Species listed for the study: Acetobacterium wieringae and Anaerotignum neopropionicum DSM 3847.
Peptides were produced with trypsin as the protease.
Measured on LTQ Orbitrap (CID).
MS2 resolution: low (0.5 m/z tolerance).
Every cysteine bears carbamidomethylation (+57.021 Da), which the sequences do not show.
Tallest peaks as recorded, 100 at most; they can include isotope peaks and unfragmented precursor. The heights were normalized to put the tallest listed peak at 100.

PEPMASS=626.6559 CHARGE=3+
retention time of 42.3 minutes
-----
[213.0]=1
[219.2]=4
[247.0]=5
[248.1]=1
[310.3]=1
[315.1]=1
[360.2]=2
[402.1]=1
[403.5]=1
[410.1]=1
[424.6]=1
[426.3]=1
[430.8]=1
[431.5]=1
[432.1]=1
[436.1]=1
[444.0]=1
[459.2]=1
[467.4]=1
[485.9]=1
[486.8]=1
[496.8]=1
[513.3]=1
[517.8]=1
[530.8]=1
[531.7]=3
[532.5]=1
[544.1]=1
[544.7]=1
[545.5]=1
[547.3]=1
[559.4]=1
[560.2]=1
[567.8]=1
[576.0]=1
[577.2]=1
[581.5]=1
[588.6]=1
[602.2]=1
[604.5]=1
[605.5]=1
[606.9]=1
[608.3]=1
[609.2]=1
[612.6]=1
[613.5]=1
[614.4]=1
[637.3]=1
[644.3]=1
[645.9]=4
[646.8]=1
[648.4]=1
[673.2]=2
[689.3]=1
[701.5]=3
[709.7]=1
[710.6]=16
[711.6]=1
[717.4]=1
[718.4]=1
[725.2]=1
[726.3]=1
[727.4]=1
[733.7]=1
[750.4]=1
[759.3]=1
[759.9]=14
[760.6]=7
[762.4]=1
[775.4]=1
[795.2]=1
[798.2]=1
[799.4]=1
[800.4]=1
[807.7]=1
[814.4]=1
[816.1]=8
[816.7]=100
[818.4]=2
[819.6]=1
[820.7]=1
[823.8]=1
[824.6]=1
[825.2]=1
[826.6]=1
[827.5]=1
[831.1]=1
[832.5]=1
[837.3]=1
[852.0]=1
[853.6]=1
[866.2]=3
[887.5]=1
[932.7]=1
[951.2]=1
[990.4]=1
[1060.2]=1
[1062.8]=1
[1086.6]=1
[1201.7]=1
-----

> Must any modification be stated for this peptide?
No reportable modification.

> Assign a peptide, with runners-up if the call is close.
FVLVEEVEDGLTDKER [very strong, 99%]

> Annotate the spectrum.
219.2 a2+
247.0 b2+
531.7 y9++
645.9 y11++
701.5 y12-H2O++
710.6 y12++
759.9 y13++
816.7 y14++
818.4 y7+
866.2 y15++

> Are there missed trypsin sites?
Number missed: 1, directly after K14.

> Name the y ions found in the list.
y7, y9, y11, y12, y13, y14 and y15.

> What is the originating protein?
Flavin reductase (FXB42_07425, A0A5D0WNT1, Acetobacterium wieringae), residues 80 to 95; number of other genes with the same peptide: 2.